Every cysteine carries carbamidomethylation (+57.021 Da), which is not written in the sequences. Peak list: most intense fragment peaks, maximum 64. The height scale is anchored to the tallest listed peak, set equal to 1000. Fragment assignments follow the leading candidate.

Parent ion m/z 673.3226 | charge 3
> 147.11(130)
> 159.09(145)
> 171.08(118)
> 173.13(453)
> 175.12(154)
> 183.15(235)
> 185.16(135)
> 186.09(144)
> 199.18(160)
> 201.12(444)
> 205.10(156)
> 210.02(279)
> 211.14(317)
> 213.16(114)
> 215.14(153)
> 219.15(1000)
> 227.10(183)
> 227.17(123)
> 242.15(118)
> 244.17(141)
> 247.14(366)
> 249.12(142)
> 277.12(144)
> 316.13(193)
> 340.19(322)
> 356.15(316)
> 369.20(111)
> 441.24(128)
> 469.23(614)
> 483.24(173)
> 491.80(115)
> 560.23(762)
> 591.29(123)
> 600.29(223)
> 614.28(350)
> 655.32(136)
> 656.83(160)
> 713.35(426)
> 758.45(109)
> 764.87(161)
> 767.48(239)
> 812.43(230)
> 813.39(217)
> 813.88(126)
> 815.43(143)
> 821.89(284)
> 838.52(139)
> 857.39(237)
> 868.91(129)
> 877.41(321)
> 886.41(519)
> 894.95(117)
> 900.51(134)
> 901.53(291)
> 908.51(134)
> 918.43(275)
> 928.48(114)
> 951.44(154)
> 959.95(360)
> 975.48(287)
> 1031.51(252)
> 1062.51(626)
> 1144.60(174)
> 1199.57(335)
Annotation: y1 = 175.12; y3 = 369.20; y4 = 483.24; y5 = 614.28; y6 = 713.35; y8 = 975.48; y9 = 1062.51; y10 = 1199.57; y10++ = 600.29; y11++ = 656.83; y13++ = 764.87; y14++ = 821.89; y15++ = 886.41; y16++ = 959.95; b2 = 247.14; y15-H2O++ = 877.41; a2 = 219.15; internal FE-CO = 249.12; internal FE = 277.12
Hits:
1. VFENTDLHSYVVMNHGR 99%
Modifications: none
Molecular formula: C88H132N26O27S
Precursor error: -0.8 ppm
Share of listed intensity explained: 39%
Neutral mass: 2016.946 Da
Order not fixed by the main ion series: T5-D6, Y10-V11, H15-G16

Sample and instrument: The sample was obtained from Homo sapiens. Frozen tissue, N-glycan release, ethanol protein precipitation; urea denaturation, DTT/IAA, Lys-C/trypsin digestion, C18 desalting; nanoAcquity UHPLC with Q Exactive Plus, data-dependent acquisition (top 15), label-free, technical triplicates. Recorded for this sample: material: lung tissue; clinical group: lung adenocarcinoma tumor; method: nanoLC-MS/MS, Q Exactive Plus, data-dependent, label-free. Ion dissociation was performed by HCD.